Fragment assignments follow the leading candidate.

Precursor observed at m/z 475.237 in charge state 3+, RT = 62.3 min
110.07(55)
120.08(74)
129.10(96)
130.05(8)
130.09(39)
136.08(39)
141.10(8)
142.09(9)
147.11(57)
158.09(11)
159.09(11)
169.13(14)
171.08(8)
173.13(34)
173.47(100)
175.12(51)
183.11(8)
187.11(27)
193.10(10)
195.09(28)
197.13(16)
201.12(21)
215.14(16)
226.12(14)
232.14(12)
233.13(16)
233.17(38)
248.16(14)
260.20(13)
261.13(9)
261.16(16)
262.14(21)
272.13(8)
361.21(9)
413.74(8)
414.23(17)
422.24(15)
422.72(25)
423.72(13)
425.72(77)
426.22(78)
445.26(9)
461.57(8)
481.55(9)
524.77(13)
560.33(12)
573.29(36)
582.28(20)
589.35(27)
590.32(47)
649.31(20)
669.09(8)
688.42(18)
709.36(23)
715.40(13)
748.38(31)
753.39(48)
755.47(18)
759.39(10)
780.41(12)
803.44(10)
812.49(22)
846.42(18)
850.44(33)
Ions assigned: 110.07 -> imm(H), 120.08 -> imm(F), 158.09 -> y1-NH3, 175.12 -> y1, 232.14 -> y2, 233.17 -> a2, 261.16 -> b2, 423.72 -> y7^2, 426.22 -> y4, 524.77 -> y9^2, 573.29 -> y5, 582.28 -> y10^2, 759.39 -> y6, 846.42 -> y7
Peptide: FIDTTSK(cm)FGHGR
Confidence: 75%

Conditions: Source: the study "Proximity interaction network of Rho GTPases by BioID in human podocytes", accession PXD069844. The specimen is from Homo sapiens. Sample details: material: immortalized podocytes, streptavidin pulldown; treatment: BioID bait Rac1; genotype: wild type. Digestion protease: trypsin. The instrument in this experiment was Orbitrap Fusion.